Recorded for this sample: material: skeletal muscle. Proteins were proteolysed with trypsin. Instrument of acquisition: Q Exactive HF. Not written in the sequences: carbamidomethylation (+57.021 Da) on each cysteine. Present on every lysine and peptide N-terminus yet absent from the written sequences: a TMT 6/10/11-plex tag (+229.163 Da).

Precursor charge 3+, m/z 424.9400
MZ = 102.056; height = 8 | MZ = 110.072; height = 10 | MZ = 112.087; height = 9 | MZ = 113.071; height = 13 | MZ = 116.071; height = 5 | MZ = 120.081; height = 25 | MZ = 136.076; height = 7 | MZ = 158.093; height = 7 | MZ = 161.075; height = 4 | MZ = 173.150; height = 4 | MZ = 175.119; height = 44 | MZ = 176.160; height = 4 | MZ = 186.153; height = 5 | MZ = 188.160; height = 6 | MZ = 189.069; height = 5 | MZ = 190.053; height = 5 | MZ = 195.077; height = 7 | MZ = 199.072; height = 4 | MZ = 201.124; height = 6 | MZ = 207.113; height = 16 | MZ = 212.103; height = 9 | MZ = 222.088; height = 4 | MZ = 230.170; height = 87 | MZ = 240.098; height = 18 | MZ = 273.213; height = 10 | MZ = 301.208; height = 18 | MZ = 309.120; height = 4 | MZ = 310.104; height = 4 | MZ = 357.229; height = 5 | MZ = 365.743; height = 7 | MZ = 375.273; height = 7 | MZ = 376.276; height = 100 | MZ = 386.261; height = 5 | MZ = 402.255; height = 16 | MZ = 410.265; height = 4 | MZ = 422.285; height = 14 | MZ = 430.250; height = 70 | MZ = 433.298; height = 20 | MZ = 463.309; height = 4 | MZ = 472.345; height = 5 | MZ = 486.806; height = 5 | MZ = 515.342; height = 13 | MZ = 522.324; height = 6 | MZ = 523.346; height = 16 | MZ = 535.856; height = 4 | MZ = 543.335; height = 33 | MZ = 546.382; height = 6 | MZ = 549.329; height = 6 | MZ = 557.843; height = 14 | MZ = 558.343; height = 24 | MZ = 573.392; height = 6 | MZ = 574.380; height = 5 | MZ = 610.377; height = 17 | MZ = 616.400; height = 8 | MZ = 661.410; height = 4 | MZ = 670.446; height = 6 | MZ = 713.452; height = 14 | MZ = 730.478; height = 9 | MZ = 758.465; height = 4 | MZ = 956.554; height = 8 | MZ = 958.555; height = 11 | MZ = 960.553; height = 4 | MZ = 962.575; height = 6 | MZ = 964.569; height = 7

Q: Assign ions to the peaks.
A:
175.119,y1 +R
730.478,y4 +PTK
365.743,y4++
422.285,y5++ +L
486.806,y6++ +E
301.208,b1 +A
430.250,b2 +E
543.335,b3 +L
158.093,y1-NH3
616.400,y3-NH3
713.452,y4-NH3
357.229,y4-NH3++
273.213,a1
402.255,a2
515.342,a3
102.056,Imm-E
112.087,Imm-R-NH3
230.170,whole tag

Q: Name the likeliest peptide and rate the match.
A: AELPTKR
Assignment confidence: secure, 98%

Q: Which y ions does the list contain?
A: y1, y4, y5 and y6.

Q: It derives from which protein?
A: Echinoderm microtubule-associated protein-like 1 (Eml1, Q05BC3), residues 213 to 219.